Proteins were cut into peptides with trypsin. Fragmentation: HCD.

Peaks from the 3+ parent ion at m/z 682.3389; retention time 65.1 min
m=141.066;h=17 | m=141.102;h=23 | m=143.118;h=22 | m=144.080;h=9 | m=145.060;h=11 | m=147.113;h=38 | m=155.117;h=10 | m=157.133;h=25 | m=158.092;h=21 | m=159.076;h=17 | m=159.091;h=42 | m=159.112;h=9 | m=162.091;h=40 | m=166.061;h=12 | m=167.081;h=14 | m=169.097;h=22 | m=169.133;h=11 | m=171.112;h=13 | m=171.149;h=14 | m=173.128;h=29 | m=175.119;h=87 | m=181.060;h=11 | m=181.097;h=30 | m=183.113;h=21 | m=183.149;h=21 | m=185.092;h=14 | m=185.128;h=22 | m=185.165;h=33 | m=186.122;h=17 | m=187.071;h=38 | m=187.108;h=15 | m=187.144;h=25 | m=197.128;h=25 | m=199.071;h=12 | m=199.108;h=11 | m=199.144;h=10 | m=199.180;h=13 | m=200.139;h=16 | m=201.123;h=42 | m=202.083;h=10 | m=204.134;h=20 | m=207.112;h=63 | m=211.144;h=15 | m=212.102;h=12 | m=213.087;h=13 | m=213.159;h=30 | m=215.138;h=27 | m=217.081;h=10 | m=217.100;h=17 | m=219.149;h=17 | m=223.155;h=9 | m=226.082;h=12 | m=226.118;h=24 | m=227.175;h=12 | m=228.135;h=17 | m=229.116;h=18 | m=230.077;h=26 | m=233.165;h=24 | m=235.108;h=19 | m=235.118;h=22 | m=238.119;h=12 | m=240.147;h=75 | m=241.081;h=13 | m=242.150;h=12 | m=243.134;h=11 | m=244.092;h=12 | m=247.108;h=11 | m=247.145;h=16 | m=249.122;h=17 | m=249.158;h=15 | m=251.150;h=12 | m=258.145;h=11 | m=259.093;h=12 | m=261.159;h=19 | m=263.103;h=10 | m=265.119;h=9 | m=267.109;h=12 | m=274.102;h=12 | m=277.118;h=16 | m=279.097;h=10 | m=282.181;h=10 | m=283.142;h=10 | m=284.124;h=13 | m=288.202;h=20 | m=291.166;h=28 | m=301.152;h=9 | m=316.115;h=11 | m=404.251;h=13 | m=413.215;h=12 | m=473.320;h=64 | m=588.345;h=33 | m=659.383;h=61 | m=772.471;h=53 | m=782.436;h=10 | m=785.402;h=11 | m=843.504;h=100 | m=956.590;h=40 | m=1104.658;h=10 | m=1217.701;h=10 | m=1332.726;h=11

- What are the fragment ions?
  y1 +R = 175.119 | y2 +L = 288.202 | y3 +K(+57.02) = 473.320 | y4 +D = 588.345 | y5 +A = 659.383 | y6 +L = 772.471 | y7 +A = 843.504 | y8 +L = 956.590 | y10 +NF = 1217.701 | y11 +D = 1332.726 | b2 +FS = 235.108 | y1-17 = 158.092 | b2-18 = 217.100 | a2 = 207.112 | int SGE = 274.102 | int GEE = 316.115

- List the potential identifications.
  FSGEEYDNFLALADK(+57.02)LR
Confidence: 90%